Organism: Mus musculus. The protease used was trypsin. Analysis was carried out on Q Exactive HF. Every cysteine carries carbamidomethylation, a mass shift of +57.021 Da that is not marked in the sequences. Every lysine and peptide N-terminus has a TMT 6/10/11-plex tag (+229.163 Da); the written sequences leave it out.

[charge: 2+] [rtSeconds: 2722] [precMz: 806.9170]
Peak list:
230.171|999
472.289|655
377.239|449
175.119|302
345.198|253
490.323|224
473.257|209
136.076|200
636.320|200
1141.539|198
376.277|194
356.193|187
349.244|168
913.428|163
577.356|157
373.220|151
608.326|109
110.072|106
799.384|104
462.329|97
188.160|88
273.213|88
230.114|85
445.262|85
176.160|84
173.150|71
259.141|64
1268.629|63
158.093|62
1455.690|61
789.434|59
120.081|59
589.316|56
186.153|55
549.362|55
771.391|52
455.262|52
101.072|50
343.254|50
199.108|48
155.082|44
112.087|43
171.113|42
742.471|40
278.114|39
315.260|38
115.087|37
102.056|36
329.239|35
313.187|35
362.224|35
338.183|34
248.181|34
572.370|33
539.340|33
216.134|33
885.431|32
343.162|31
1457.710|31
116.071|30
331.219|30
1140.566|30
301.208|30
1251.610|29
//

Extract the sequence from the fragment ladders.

Converting the precursor at m/z 806.9170 (2+) to neutral mass gives 1611.819 Da.

With water plus a proton (19.018) as the starting point, the y ladder from the C-terminus reads:
y1 175.119: +156.101 = R
y3 373.220: +198.101 = a gap, perhaps P + T
y4 472.289: +99.069 = V
y ion 1140.566: +668.277 = residues left unassigned
y ion 1268.629: +128.063 = Q
Step from the last y ion to MH+: 344.20 = D with the terminal +229.16

Beginning at a proton (1.007), read the b ions from the N-terminus:
b1 345.198: +344.191 = D with the terminal +229.16
b2 473.257: +128.059 = Q
b3 636.320: +163.063 = Y
b4 799.384: +163.064 = Y
b5 913.428: +114.044 = N
b7 1141.539: +228.111 = a gap, perhaps D + L/I, or E + V, or M + P

Sequence with mass gaps: DQYYN<228.111>V<198.101>R.

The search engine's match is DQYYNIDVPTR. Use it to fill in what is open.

- ID: calculated 228.111, observed 228.111
- PT: calculated 198.100, observed 198.101
Whole peptide: calculated 1611.810 Da, measured 1611.819.

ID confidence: secure
Peaks accounted for:
- 101.072: Q immonium
- 112.087: R-NH3 immonium
- 136.076: Y immonium
- 158.093: y1-NH3
- 171.113: int. PT-CO
- 175.119: y1
- 199.108: int. PT
- 230.171: whole tag
- 259.141: y2-NH3
- 278.114: int. YN
- 343.162: int. NID
- 345.198: b1
- 356.193: y3-NH3
- 373.220: y3
- 445.262: a2
- 455.262: y4-NH3
- 472.289: y4
- 473.257: b2
- 608.326: a3
- 636.320: b3
- 771.391: a4
- 799.384: b4
- 885.431: a5
- 913.428: b5
- 1140.566: y9
- 1141.539: b7
- 1251.610: y10-NH3
- 1268.629: y10